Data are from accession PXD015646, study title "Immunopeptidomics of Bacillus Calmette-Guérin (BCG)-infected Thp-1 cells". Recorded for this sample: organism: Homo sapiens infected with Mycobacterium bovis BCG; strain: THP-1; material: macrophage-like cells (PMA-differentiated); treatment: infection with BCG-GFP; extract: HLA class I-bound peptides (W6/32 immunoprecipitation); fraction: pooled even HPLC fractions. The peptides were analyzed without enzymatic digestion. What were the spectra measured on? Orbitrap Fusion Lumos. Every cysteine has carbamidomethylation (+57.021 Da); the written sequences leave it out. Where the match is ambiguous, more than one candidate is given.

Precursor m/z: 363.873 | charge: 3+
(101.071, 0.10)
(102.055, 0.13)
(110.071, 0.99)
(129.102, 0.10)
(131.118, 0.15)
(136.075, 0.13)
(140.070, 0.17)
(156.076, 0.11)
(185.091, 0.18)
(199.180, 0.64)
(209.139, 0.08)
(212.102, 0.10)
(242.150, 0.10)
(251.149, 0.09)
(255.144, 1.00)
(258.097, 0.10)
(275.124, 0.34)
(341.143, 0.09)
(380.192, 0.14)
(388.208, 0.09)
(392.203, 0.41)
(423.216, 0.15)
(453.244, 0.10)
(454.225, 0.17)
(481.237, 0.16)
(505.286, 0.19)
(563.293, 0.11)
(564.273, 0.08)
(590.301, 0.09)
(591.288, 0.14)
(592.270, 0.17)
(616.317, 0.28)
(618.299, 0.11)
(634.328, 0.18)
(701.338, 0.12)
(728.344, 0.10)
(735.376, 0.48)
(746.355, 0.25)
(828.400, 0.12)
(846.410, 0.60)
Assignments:
y2	255.14
y3	392.20
y4	505.29
y5	634.33
y6	735.38
y5-H2O	616.32
y7-NH3	846.41
y7-H2O(2+)	423.22
a2	199.18
int. IQ	242.15
int. LH	251.15
int. HH	275.12
int. ELH	380.19
int. LHH	388.21
int. TELH	481.24
immonium Q	101.07
immonium E	102.06
immonium H	110.07
Call: LIQTELHHV
P(correct): 99%
Matched intensity: 69%
Backbone bonds with an ion: 5 of 8
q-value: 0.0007
Protein match: Rho guanine nucleotide exchange factor 2 (ARHGEF2, Q92974)
Protein positions: 243-251
Observed mass: 1088.597 Da
Order taken from the database: L1-Q3, H8-V9